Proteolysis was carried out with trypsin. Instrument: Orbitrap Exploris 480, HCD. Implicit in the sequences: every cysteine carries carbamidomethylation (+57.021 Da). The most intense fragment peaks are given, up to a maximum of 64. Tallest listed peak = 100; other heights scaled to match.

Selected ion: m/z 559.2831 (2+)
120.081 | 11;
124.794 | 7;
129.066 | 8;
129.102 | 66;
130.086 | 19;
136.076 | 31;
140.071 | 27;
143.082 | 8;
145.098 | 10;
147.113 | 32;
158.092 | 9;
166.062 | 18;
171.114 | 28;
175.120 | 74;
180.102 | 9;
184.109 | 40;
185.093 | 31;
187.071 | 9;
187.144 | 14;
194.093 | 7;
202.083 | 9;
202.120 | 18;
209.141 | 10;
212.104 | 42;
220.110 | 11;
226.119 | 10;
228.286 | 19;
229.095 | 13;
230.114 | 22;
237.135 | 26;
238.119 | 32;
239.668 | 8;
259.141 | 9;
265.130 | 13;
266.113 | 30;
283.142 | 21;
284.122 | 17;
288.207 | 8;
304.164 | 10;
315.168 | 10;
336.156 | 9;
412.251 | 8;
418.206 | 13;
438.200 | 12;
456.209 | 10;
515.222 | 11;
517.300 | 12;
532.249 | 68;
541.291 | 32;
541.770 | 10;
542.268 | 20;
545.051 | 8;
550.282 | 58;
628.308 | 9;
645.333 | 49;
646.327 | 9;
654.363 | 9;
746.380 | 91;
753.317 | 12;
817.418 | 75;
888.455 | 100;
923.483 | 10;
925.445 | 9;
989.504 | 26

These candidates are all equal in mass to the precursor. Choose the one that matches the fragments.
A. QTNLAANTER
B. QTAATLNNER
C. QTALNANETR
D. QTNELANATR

Choose B, QTAATLNNER. For the b and y ions, the match counts are 5 for A, 10 for B, 5 for C and 4 for D.

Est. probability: 99%
Fragment ions:
175.12: y1 +R
304.16: y2 +E
418.21: y3 +N
532.25: y4 +N
645.33: y5 +L
746.38: y6 +T
817.42: y7 +A
888.46: y8 +A
989.50: y9 +T
230.11: b2 +QT
158.09: y1-NH3
515.22: y4-NH3
628.31: y5-NH3
212.10: b2-H2O
283.14: b3-H2O
284.12: b3-NH3
456.21: b5-NH3
925.45: b9-H2O
202.12: a2
550.28: p-H2O++
143.08: internal AA
229.10: internal NN